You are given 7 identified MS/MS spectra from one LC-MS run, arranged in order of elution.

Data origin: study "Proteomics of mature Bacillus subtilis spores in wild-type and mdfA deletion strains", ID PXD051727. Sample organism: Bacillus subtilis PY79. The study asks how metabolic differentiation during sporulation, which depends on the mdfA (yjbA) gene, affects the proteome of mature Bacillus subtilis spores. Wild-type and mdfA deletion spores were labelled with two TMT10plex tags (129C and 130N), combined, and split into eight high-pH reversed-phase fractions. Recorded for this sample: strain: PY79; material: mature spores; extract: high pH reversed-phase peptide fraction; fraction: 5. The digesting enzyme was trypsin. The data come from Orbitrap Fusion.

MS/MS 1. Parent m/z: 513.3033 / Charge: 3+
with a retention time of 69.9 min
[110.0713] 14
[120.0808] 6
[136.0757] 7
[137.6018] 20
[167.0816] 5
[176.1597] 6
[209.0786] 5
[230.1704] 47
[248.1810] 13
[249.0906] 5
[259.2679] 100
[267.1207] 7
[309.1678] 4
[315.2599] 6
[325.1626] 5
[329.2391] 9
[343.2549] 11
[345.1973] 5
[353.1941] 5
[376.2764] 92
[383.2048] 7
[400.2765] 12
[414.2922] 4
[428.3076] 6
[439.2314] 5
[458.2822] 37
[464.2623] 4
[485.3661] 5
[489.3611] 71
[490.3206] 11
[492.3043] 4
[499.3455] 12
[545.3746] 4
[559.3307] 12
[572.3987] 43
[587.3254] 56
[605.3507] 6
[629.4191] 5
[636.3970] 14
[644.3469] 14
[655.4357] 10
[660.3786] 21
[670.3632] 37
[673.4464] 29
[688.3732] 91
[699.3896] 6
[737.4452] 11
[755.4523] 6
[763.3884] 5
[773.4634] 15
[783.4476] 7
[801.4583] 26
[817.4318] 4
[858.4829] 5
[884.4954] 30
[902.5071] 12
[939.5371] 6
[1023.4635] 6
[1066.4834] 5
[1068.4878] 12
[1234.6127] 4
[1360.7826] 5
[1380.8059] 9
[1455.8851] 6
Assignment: [TMT6plex]-LDETLTM[Oxidation]LK[TMT6plex] (near certain, 99%)
Precursor neutral mass: 1536.888 Da | Stretches of unproven order: none
Peak assignments:
[110.0713] 14 [?]
[120.0808] 6 [?]
[136.0757] 7 [?]
[137.6018] 20 [?]
[167.0816] 5 [?]
[176.1597] 6 [?]
[209.0786] 5 [?]
[230.1704] 47 [intact tag]
[248.1810] 13 [?]
[249.0906] 5 [int(TM[Oxidation])]
[259.2679] 100 [?]
[267.1207] 7 [?]
[309.1678] 4 [?]
[315.2599] 6 [a1]
[325.1626] 5 [?]
[329.2391] 9 [?]
[343.2549] 11 [b1]
[345.1973] 5 [?]
[353.1941] 5 [?]
[376.2764] 92 [y1]
[383.2048] 7 [?]
[400.2765] 12 [?]
[414.2922] 4 [?]
[428.3076] 6 [?]
[439.2314] 5 [?]
[458.2822] 37 [b2]
[464.2623] 4 [?]
[485.3661] 5 [?]
[489.3611] 71 [y2]
[490.3206] 11 [?]
[492.3043] 4 [?]
[499.3455] 12 [?]
[545.3746] 4 [?]
[559.3307] 12 [a3]
[572.3987] 43 [y3-CH4SO]
[587.3254] 56 [b3]
[605.3507] 6 [?]
[629.4191] 5 [?]
[636.3970] 14 [y3]
[644.3469] 14 [?]
[655.4357] 10 [?]
[660.3786] 21 [a4]
[670.3632] 37 [b4-H2O]
[673.4464] 29 [y4-CH4SO]
[688.3732] 91 [b4]
[699.3896] 6 [?]
[737.4452] 11 [y4]
[755.4523] 6 [?]
[763.3884] 5 [?]
[773.4634] 15 [a5]
[783.4476] 7 [b5-H2O]
[801.4583] 26 [b5]
[817.4318] 4 [?]
[858.4829] 5 [?]
[884.4954] 30 [b6-H2O]
[902.5071] 12 [b6]
[939.5371] 6 [?]
[1023.4635] 6 [?]
[1066.4834] 5 [?]
[1068.4878] 12 [?]
[1234.6127] 4 [?]
[1360.7826] 5 [?]
[1380.8059] 9 [?]
[1455.8851] 6 [?]

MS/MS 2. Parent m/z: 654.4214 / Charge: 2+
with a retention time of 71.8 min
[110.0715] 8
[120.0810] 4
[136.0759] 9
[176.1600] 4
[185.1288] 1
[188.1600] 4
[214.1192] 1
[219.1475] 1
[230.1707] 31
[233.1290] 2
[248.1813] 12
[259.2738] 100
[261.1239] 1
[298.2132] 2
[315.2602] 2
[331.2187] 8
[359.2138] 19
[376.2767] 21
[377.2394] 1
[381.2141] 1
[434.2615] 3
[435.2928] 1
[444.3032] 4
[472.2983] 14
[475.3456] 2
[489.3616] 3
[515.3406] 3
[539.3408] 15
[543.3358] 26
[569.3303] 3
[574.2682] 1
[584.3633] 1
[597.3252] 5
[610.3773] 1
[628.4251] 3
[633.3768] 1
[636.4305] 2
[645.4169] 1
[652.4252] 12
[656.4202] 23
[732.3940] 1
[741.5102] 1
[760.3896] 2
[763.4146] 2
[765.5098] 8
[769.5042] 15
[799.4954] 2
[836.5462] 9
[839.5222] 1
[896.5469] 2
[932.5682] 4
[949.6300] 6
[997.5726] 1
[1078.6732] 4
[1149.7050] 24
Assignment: [TMT6plex]-ELALLYK[TMT6plex] (near certain, 99%)
Precursor neutral mass: 1306.828 Da | Stretches of unproven order: none
Peak assignments:
[110.0715] 8 [?]
[120.0810] 4 [?]
[136.0759] 9 [immonium Y]
[176.1600] 4 [?]
[185.1288] 1 [int(LA)]
[188.1600] 4 [?]
[214.1192] 1 [?]
[219.1475] 1 [?]
[230.1707] 31 [intact tag]
[233.1290] 2 [?]
[248.1813] 12 [?]
[259.2738] 100 [?]
[261.1239] 1 [?]
[298.2132] 2 [int(LAL)]
[315.2602] 2 [?]
[331.2187] 8 [a1]
[359.2138] 19 [b1]
[376.2767] 21 [y1]
[377.2394] 1 [?]
[381.2141] 1 [?]
[434.2615] 3 [?]
[435.2928] 1 [?]
[444.3032] 4 [a2]
[472.2983] 14 [b2]
[475.3456] 2 [?]
[489.3616] 3 [?]
[515.3406] 3 [a3]
[539.3408] 15 [y2]
[543.3358] 26 [b3]
[569.3303] 3 [?]
[574.2682] 1 [?]
[584.3633] 1 [?]
[597.3252] 5 [?]
[610.3773] 1 [?]
[628.4251] 3 [a4]
[633.3768] 1 [?]
[636.4305] 2 [?]
[645.4169] 1 [precursor-H2O++]
[652.4252] 12 [y3]
[656.4202] 23 [b4]
[732.3940] 1 [?]
[741.5102] 1 [a5]
[760.3896] 2 [?]
[763.4146] 2 [?]
[765.5098] 8 [y4]
[769.5042] 15 [b5]
[799.4954] 2 [?]
[836.5462] 9 [y5]
[839.5222] 1 [?]
[896.5469] 2 [?]
[932.5682] 4 [b6]
[949.6300] 6 [y6]
[997.5726] 1 [?]
[1078.6732] 4 [?]
[1149.7050] 24 [?]

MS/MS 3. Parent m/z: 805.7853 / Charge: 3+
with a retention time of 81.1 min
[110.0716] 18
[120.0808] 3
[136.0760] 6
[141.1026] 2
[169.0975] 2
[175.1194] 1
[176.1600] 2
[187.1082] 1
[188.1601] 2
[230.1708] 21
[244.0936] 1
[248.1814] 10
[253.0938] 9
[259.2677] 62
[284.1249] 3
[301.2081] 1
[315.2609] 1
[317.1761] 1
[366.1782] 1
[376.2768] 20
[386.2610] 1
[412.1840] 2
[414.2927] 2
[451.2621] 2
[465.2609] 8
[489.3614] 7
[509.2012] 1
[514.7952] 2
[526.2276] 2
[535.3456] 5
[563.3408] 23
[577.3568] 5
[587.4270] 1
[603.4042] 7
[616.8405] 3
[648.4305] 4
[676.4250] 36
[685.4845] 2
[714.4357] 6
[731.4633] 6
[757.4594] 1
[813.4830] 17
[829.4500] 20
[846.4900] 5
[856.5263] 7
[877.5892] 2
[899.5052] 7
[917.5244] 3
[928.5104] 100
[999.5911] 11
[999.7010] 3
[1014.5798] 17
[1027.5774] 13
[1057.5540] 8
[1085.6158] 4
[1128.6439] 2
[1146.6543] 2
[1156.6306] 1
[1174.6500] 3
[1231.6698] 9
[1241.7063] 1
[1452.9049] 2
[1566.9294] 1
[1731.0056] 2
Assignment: [TMT6plex]-YGLIHDVFGVAPADQNIK[TMT6plex] (near certain, 99%)
Precursor neutral mass: 2414.334 Da | Stretches of unproven order: Y1-L3
Peak assignments:
[110.0716] 18 [immonium H]
[120.0808] 3 [immonium F]
[136.0760] 6 [immonium Y]
[141.1026] 2 [int(AP-CO)]
[169.0975] 2 [int(AP)]
[175.1194] 1 [?]
[176.1600] 2 [?]
[187.1082] 1 [?]
[188.1601] 2 [?]
[230.1708] 21 [intact tag]
[244.0936] 1 [int(DQ)]
[248.1814] 10 [?]
[253.0938] 9 [int(HD)]
[259.2677] 62 [?]
[284.1249] 3 [int(PAD)]
[301.2081] 1 [?]
[315.2609] 1 [?]
[317.1761] 1 [?]
[366.1782] 1 [int(IHD)]
[376.2768] 20 [y1]
[386.2610] 1 [?]
[412.1840] 2 [int(PADQ)]
[414.2927] 2 [?]
[451.2621] 2 [?]
[465.2609] 8 [?]
[489.3614] 7 [y2]
[509.2012] 1 [?]
[514.7952] 2 [?]
[526.2276] 2 [int(PADQN)]
[535.3456] 5 [a3]
[563.3408] 23 [b3]
[577.3568] 5 [?]
[587.4270] 1 [?]
[603.4042] 7 [y3]
[616.8405] 3 [?]
[648.4305] 4 [a4]
[676.4250] 36 [b4]
[685.4845] 2 [?]
[714.4357] 6 [y4-NH3]
[731.4633] 6 [y4]
[757.4594] 1 [?]
[813.4830] 17 [b5]
[829.4500] 20 [?]
[846.4900] 5 [y5]
[856.5263] 7 [?]
[877.5892] 2 [?]
[899.5052] 7 [?]
[917.5244] 3 [y6]
[928.5104] 100 [b6]
[999.5911] 11 [a7]
[999.7010] 3 [?]
[1014.5798] 17 [y7]
[1027.5774] 13 [b7]
[1057.5540] 8 [?]
[1085.6158] 4 [y8]
[1128.6439] 2 [?]
[1146.6543] 2 [a8]
[1156.6306] 1 [b8-H2O]
[1174.6500] 3 [b8]
[1231.6698] 9 [b9]
[1241.7063] 1 [y10]
[1452.9049] 2 [?]
[1566.9294] 1 [?]
[1731.0056] 2 [?]

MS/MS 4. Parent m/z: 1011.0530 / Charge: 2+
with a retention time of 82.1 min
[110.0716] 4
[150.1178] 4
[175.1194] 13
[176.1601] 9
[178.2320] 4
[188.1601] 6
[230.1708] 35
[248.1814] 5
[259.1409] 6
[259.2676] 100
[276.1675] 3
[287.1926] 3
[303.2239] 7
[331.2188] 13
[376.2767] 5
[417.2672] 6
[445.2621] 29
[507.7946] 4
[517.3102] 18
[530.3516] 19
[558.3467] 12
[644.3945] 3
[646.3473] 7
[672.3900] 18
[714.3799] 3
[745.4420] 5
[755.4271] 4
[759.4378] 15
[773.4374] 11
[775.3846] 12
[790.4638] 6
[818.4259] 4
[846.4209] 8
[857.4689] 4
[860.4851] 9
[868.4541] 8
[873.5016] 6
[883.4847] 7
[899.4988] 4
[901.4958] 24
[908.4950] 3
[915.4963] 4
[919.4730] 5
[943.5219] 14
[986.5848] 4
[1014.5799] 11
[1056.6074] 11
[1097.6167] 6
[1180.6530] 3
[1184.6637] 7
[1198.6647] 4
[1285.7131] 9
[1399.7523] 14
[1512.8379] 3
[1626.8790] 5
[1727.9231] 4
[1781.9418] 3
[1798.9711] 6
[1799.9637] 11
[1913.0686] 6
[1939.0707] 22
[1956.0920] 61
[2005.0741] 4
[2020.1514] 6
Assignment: [TMT6plex]-TNINTQLM[Oxidation]TIEAAVTR (near certain, 99%)
Precursor neutral mass: 2020.091 Da | Stretches of unproven order: A12-V14
Peak assignments:
[110.0716] 4 [?]
[150.1178] 4 [?]
[175.1194] 13 [y1]
[176.1601] 9 [?]
[178.2320] 4 [?]
[188.1601] 6 [?]
[230.1708] 35 [intact tag]
[248.1814] 5 [?]
[259.1409] 6 [y2-NH3]
[259.2676] 100 [?]
[276.1675] 3 [y2]
[287.1926] 3 [?]
[303.2239] 7 [a1]
[331.2188] 13 [b1]
[376.2767] 5 [?]
[417.2672] 6 [a2]
[445.2621] 29 [b2]
[507.7946] 4 [?]
[517.3102] 18 [y5]
[530.3516] 19 [a3]
[558.3467] 12 [b3]
[644.3945] 3 [a4]
[646.3473] 7 [y6]
[672.3900] 18 [b4]
[714.3799] 3 [?]
[745.4420] 5 [a5]
[755.4271] 4 [b5-H2O]
[759.4378] 15 [y7]
[773.4374] 11 [b5]
[775.3846] 12 [?]
[790.4638] 6 [?]
[818.4259] 4 [?]
[846.4209] 8 [?]
[857.4689] 4 [?]
[860.4851] 9 [y8]
[868.4541] 8 [?]
[873.5016] 6 [a6]
[883.4847] 7 [b6-H2O]
[899.4988] 4 [?]
[901.4958] 24 [b6]
[908.4950] 3 [?]
[915.4963] 4 [?]
[919.4730] 5 [?]
[943.5219] 14 [y9-CH4SO]
[986.5848] 4 [a7]
[1014.5799] 11 [b7]
[1056.6074] 11 [y10-CH4SO]
[1097.6167] 6 [b8-CH4SO]
[1180.6530] 3 [?]
[1184.6637] 7 [y11-CH4SO]
[1198.6647] 4 [b9-CH4SO]
[1285.7131] 9 [y12-CH4SO]
[1399.7523] 14 [y13-CH4SO]
[1512.8379] 3 [y14-CH4SO]
[1626.8790] 5 [y15-CH4SO]
[1727.9231] 4 [b14-H2O]
[1781.9418] 3 [?]
[1798.9711] 6 [?]
[1799.9637] 11 [?]
[1913.0686] 6 [?]
[1939.0707] 22 [?]
[1956.0920] 61 [?]
[2005.0741] 4 [?]
[2020.1514] 6 [?]

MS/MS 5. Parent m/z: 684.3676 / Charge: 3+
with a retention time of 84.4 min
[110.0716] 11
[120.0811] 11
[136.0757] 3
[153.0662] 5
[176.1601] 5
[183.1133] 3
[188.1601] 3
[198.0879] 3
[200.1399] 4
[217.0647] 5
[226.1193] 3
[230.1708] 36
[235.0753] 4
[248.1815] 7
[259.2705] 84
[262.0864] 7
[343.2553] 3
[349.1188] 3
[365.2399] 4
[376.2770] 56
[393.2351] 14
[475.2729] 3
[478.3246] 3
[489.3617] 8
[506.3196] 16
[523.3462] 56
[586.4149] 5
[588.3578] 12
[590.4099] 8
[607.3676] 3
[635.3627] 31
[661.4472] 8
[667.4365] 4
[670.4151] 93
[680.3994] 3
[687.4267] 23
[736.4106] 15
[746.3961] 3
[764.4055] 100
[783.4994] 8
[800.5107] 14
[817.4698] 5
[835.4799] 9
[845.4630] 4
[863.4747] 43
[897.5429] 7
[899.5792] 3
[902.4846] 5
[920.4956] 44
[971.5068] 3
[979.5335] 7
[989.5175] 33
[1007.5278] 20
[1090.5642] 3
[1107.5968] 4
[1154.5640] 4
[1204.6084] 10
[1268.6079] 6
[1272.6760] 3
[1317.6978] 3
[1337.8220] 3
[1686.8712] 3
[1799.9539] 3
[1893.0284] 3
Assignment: [TMT6plex]-YIEEVGSM[Oxidation]NIFFK[TMT6plex] (near certain, 99%)
Precursor neutral mass: 2050.081 Da | Stretches of unproven order: none
Peak assignments:
[110.0716] 11 [?]
[120.0811] 11 [immonium F]
[136.0757] 3 [immonium Y]
[153.0662] 5 [?]
[176.1601] 5 [?]
[183.1133] 3 [?]
[188.1601] 3 [?]
[198.0879] 3 [?]
[200.1399] 4 [?]
[217.0647] 5 [int(SM[Oxidation]-H2O)]
[226.1193] 3 [?]
[230.1708] 36 [intact tag]
[235.0753] 4 [int(SM[Oxidation])]
[248.1815] 7 [?]
[259.2705] 84 [?]
[262.0864] 7 [int(M[Oxidation]N)]
[343.2553] 3 [?]
[349.1188] 3 [int(SM[Oxidation]N)]
[365.2399] 4 [a1]
[376.2770] 56 [y1]
[393.2351] 14 [b1]
[475.2729] 3 [?]
[478.3246] 3 [a2]
[489.3617] 8 [?]
[506.3196] 16 [b2]
[523.3462] 56 [y2]
[586.4149] 5 [?]
[588.3578] 12 [?]
[590.4099] 8 [?]
[607.3676] 3 [a3]
[635.3627] 31 [b3]
[661.4472] 8 [?]
[667.4365] 4 [?]
[670.4151] 93 [y3]
[680.3994] 3 [?]
[687.4267] 23 [?]
[736.4106] 15 [a4]
[746.3961] 3 [b4-H2O]
[764.4055] 100 [b4]
[783.4994] 8 [y4]
[800.5107] 14 [?]
[817.4698] 5 [?]
[835.4799] 9 [a5]
[845.4630] 4 [b5-H2O]
[863.4747] 43 [b5]
[897.5429] 7 [y5]
[899.5792] 3 [?]
[902.4846] 5 [b6-H2O]
[920.4956] 44 [b6]
[971.5068] 3 [?]
[979.5335] 7 [a7]
[989.5175] 33 [b7-H2O]
[1007.5278] 20 [b7]
[1090.5642] 3 [b8-CH4SO]
[1107.5968] 4 [?]
[1154.5640] 4 [b8]
[1204.6084] 10 [b9-CH4SO]
[1268.6079] 6 [b9]
[1272.6760] 3 [?]
[1317.6978] 3 [b10-CH4SO]
[1337.8220] 3 [?]
[1686.8712] 3 [?]
[1799.9539] 3 [?]
[1893.0284] 3 [?]

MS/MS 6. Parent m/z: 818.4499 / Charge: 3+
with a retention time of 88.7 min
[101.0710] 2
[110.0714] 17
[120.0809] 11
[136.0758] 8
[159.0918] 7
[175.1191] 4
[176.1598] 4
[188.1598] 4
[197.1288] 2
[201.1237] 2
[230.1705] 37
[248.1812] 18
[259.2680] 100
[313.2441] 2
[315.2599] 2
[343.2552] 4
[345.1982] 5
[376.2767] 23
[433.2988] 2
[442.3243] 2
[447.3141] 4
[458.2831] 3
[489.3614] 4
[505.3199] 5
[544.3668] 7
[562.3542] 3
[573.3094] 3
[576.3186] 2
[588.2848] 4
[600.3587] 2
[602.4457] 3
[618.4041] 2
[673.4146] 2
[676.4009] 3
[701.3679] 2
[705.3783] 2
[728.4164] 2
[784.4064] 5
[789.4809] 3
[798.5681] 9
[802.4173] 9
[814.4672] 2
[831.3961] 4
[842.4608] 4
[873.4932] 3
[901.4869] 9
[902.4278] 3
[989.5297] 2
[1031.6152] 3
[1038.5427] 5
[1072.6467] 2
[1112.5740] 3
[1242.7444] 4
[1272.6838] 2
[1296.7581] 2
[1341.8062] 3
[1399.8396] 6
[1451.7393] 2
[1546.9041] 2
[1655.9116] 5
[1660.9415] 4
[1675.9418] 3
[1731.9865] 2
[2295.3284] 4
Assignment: [TMT6plex]-IEQQNFTLSIETFEPAK[TMT6plex] (near certain, 99%)
Precursor neutral mass: 2452.328 Da | Stretches of unproven order: E2-Q3, T7-F13
Peak assignments:
[101.0710] 2 [immonium Q]
[110.0714] 17 [?]
[120.0809] 11 [immonium F]
[136.0758] 8 [?]
[159.0918] 7 [?]
[175.1191] 4 [?]
[176.1598] 4 [?]
[188.1598] 4 [?]
[197.1288] 2 [?]
[201.1237] 2 [?]
[230.1705] 37 [intact tag]
[248.1812] 18 [?]
[259.2680] 100 [?]
[313.2441] 2 [?]
[315.2599] 2 [a1]
[343.2552] 4 [b1]
[345.1982] 5 [?]
[376.2767] 23 [y1]
[433.2988] 2 [?]
[442.3243] 2 [?]
[447.3141] 4 [y2]
[458.2831] 3 [?]
[489.3614] 4 [?]
[505.3199] 5 [?]
[544.3668] 7 [y3]
[562.3542] 3 [?]
[573.3094] 3 [?]
[576.3186] 2 [?]
[588.2848] 4 [?]
[600.3587] 2 [b3]
[602.4457] 3 [?]
[618.4041] 2 [?]
[673.4146] 2 [y4]
[676.4009] 3 [?]
[701.3679] 2 [?]
[705.3783] 2 [?]
[728.4164] 2 [b4]
[784.4064] 5 [?]
[789.4809] 3 [?]
[798.5681] 9 [?]
[802.4173] 9 [?]
[814.4672] 2 [a5]
[831.3961] 4 [?]
[842.4608] 4 [b5]
[873.4932] 3 [?]
[901.4869] 9 [?]
[902.4278] 3 [?]
[989.5297] 2 [b6]
[1031.6152] 3 [?]
[1038.5427] 5 [?]
[1072.6467] 2 [?]
[1112.5740] 3 [?]
[1242.7444] 4 [?]
[1272.6838] 2 [b9-H2O]
[1296.7581] 2 [?]
[1341.8062] 3 [?]
[1399.8396] 6 [?]
[1451.7393] 2 [?]
[1546.9041] 2 [?]
[1655.9116] 5 [?]
[1660.9415] 4 [?]
[1675.9418] 3 [?]
[1731.9865] 2 [?]
[2295.3284] 4 [?]

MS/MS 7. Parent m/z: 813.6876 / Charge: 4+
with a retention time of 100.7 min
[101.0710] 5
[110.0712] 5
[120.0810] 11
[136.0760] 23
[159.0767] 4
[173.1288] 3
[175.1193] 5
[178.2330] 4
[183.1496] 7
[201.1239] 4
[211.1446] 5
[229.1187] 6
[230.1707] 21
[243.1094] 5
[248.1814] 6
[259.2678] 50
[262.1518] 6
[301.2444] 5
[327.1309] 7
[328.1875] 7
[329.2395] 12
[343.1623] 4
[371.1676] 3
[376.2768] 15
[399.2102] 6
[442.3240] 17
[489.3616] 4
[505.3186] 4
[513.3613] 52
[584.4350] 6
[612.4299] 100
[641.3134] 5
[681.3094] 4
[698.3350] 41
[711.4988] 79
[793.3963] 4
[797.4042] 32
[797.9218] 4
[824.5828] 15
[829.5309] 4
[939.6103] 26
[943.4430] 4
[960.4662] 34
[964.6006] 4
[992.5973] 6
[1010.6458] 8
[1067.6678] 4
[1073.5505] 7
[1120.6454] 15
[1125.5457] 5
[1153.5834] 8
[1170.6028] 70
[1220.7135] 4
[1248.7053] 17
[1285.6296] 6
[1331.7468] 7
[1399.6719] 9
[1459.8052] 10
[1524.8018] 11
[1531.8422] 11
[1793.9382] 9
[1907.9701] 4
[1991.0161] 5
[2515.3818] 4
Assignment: [TMT6plex]-VLAVVLDAGTNQESLLNDPLYVGNQHSR (near certain, 99%)
Precursor neutral mass: 3250.721 Da | Stretches of unproven order: T10-L16, N24-Q25
Peak assignments:
[101.0710] 5 [immonium Q]
[110.0712] 5 [immonium H]
[120.0810] 11 [?]
[136.0760] 23 [immonium Y]
[159.0767] 4 [int(GT)]
[173.1288] 3 [int(SL-CO)]
[175.1193] 5 [y1]
[178.2330] 4 [?]
[183.1496] 7 [int(PL-CO)]
[201.1239] 4 [int(SL)]
[211.1446] 5 [int(PL)]
[229.1187] 6 [int(LD)]
[230.1707] 21 [intact tag]
[243.1094] 5 [int(NQ)]
[248.1814] 6 [?]
[259.2678] 50 [?]
[262.1518] 6 [y2]
[301.2444] 5 [a1]
[327.1309] 7 [int(NDP)]
[328.1875] 7 [int(VLD)]
[329.2395] 12 [b1]
[343.1623] 4 [int(LND)]
[371.1676] 3 [?]
[376.2768] 15 [?]
[399.2102] 6 [y3]
[442.3240] 17 [b2]
[489.3616] 4 [?]
[505.3186] 4 [?]
[513.3613] 52 [b3]
[584.4350] 6 [a4]
[612.4299] 100 [b4]
[641.3134] 5 [y5]
[681.3094] 4 [y6-NH3]
[698.3350] 41 [y6]
[711.4988] 79 [b5]
[793.3963] 4 [?]
[797.4042] 32 [y7]
[797.9218] 4 [?]
[824.5828] 15 [b6]
[829.5309] 4 [?]
[939.6103] 26 [b7]
[943.4430] 4 [y8-NH3]
[960.4662] 34 [y8]
[964.6006] 4 [?]
[992.5973] 6 [?]
[1010.6458] 8 [b8]
[1067.6678] 4 [b9]
[1073.5505] 7 [y9]
[1120.6454] 15 [?]
[1125.5457] 5 [?]
[1153.5834] 8 [y10-NH3]
[1170.6028] 70 [y10]
[1220.7135] 4 [?]
[1248.7053] 17 [?]
[1285.6296] 6 [y11]
[1331.7468] 7 [?]
[1399.6719] 9 [y12]
[1459.8052] 10 [?]
[1524.8018] 11 [?]
[1531.8422] 11 [?]
[1793.9382] 9 [?]
[1907.9701] 4 [?]
[1991.0161] 5 [?]
[2515.3818] 4 [?]